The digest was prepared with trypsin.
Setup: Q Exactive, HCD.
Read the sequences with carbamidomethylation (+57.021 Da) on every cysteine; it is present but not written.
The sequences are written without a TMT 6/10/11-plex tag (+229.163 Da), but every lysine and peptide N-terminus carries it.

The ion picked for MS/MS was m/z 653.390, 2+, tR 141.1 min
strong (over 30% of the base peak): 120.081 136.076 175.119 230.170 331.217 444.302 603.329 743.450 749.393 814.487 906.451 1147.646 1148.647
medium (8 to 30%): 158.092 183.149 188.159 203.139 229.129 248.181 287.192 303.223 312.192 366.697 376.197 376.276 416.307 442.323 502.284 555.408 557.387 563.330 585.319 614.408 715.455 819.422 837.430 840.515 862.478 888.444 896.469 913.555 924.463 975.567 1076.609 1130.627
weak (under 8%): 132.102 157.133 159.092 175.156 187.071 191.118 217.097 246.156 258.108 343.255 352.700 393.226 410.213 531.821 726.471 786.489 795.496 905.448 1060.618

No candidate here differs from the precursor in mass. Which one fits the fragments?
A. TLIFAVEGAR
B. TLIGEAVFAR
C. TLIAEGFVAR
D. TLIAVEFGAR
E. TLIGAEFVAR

Selected: B, TLIGEAVFAR.

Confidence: 0.99
Peak assignments:
imm(F)	120.081
y1-NH3	158.092
y1	175.119
int. GE	187.071
y2-NH3	229.129
intact tag	230.170
y2	246.156
int. GEA	258.108
a1	303.223
b1	331.217
y3-NH3	376.197
y3	393.226
a2	416.307
b2	444.302
b3	557.387
y5	563.330
b4	614.408
a5	715.455
b5	743.450
y7	749.393
a6	786.489
b6	814.487
y8	862.478
b7	913.555
y9	975.567
b8	1060.618